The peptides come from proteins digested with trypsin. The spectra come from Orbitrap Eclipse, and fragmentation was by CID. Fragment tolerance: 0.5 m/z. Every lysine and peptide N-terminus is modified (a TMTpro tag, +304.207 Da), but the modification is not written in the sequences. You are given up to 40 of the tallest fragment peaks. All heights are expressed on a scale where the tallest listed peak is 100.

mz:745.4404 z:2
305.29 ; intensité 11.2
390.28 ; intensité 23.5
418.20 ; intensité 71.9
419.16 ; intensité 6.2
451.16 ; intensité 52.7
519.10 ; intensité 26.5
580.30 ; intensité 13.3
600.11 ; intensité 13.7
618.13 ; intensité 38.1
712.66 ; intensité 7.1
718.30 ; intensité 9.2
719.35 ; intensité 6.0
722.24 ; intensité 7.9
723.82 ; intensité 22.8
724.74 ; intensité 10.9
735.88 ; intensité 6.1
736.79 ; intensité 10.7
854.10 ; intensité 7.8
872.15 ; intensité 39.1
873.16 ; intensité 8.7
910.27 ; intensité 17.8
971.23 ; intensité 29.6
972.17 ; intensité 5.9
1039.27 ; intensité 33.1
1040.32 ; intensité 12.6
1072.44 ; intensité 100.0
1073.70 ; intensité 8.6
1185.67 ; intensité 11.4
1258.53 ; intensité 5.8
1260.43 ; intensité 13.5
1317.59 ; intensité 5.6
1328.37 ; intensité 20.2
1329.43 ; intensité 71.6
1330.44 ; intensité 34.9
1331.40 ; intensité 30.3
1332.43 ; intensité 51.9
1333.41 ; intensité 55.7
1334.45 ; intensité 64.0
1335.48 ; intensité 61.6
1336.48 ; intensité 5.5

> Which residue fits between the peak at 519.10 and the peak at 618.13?
The distance between the peaks is 99.03, which fits the residue mass of valine (V), 99.07.

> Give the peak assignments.
1072.44 = y6 | 418.20 = b1 | 451.16 = y1 | 872.15 = y4 | 618.13 = b3 | 1039.27 = b6 | 971.23 = y5 | 519.10 = b2 | 390.28 = a1 | 910.27 = b5 | 600.11 = b3-H2O | 580.30 = y2 | 1040.32 = b6 iso1 | 873.16 = y4 iso1 | 854.10 = y4-H2O | 419.16 = b1 iso1 | 972.17 = y5 iso1

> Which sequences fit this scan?
ITVEYEK
P(correct): 0.95

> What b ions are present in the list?
b1, b2, b3, b5 and b6.

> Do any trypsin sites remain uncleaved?
There are none.